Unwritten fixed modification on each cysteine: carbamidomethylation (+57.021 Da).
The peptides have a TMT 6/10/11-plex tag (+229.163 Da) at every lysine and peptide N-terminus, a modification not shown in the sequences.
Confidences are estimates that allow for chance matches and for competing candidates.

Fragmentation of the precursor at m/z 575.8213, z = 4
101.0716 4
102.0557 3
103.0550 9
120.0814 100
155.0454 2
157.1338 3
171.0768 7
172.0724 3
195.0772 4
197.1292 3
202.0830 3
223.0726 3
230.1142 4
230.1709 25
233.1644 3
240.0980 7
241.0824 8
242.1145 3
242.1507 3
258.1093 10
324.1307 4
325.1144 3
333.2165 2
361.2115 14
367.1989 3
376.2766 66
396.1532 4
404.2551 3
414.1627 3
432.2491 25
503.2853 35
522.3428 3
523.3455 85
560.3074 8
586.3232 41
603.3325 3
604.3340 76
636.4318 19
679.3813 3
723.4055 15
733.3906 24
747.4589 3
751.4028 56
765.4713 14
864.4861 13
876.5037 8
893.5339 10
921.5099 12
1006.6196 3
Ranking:
1) MAATFIGNSTAIQELFK [secure]
Chemical formula: C99[13C]8H172N22[15N]2O29S
Calculated monoisotopic mass: 2299.2652 Da
Precursor error: -3.9 ppm
Backbone bonds with an ion: 13 of 16
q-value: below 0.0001
Observed mass: 2299.256 Da
Residues the ladder does not order: N8-A11
Peak annotations: 101.0716 imm Q | 102.0557 imm E | 120.0814 imm F | 172.0724 int. GN | 202.0830 int. NS | 230.1142 int. QE-CO | 230.1709 intact tag | 240.0980 int. QE-H2O | 242.1507 int. IQ | 258.1093 int. QE | 333.2165 a(1) | 361.2115 b(1) | 376.2766 y(1) | 404.2551 a(2) | 432.2491 b(2) | 503.2853 b(3) | 523.3455 y(2) | 586.3232 b(4)-H2O | 604.3340 b(4) | 636.4318 y(3) | 723.4055 a(5) | 733.3906 b(5)-H2O | 747.4589 y(4)-H2O | 751.4028 b(5) | 765.4713 y(4) | 864.4861 b(6) | 876.5037 y(5)-NH3 | 893.5339 y(5) | 921.5099 b(7) | 1006.6196 y(6)

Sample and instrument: Taxonomy: Danio rerio. Conditions of this sample: material: testis; time: 21 days exposure. Enzymatic digestion was performed using trypsin. Spectrometer: Q Exactive.